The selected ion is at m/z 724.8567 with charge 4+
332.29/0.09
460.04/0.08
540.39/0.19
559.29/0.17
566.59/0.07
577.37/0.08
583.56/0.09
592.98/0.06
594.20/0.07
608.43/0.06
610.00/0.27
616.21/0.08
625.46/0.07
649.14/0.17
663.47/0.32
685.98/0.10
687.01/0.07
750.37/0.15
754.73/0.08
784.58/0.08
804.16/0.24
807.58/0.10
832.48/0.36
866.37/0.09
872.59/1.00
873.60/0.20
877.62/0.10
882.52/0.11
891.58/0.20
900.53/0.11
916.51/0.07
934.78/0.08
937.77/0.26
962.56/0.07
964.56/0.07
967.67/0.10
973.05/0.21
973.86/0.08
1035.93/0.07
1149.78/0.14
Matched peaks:
663.47,y7
332.29,y7²⁺
750.37,y8
807.58,y17²⁺
900.53,y19²⁺
592.98,b11²⁺
685.98,b13²⁺
804.16,b15²⁺
832.48,b16²⁺
937.77,b18²⁺
625.46,b18³⁺
973.05,b19²⁺
649.14,b19³⁺
891.58,y19-H2O²⁺
Suggested sequence: RPIEAPSC(+57.02)SVSVSHVGPIADSSPASSSSK
Confidence: high
Precursor mass error: -1.9 ppm
Cleavages seen: 10 of 28
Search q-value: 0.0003
Protein: PHD finger protein 24 (PHF24, E1BJ48)
Protein positions: 357-385
Measured neutral mass: 2895.398 Da
Residues the ladder does not order: R1-V10, H14-V15, P17-I18, D20-S21, P23-K29

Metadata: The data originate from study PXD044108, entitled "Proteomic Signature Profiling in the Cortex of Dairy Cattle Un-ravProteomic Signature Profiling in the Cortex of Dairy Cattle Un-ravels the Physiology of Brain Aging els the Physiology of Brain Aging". Material from Bos taurus was analysed. Recorded for this sample: material: brain cortex; health: healthy; treatment: adult (7-12 years). The digest was prepared with trypsin. Acquisition: CID on LTQ Orbitrap. Fragment tolerance: 0.5 m/z.